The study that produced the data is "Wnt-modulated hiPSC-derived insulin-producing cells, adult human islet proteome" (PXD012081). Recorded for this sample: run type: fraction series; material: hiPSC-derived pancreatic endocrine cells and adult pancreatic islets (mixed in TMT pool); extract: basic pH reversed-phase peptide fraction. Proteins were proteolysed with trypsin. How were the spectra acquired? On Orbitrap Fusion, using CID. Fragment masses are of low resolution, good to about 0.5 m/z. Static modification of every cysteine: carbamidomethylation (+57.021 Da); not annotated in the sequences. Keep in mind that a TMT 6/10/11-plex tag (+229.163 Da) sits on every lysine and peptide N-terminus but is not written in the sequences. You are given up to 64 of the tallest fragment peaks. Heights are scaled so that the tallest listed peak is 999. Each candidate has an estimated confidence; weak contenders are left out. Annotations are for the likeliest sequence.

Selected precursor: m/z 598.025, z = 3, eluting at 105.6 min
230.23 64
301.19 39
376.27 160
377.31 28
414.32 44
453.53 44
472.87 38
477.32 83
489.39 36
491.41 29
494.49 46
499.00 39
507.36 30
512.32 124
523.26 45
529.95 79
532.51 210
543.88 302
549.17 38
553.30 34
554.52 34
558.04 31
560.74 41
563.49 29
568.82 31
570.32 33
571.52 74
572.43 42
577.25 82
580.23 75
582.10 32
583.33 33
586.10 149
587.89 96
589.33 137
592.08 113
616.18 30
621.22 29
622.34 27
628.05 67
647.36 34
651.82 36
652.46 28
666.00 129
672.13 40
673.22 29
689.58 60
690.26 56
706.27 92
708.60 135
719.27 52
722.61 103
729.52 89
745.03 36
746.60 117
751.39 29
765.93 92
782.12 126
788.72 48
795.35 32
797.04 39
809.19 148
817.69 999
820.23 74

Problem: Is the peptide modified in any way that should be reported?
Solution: No reportable modification.

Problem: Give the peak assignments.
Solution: 706.27 [y(6)], 532.51 [y(7) 2+], 746.60 [y(10) 2+], 301.19 [b(1)], 414.32 [b(2)], 729.52 [b(4)], 543.88 [b(5) 2+], 666.00 [b(7) 2+], 722.61 [b(8) 2+], 765.93 [b(9) 2+], 587.89 [y(8)-H2O 2+]

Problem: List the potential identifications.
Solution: ALWEKPFISSR, probability 99%

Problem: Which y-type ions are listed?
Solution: y6, y7 and y10.

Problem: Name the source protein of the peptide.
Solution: Kallistatin (SERPINA4, P29622), residues 217 to 227.

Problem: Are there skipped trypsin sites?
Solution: It has none.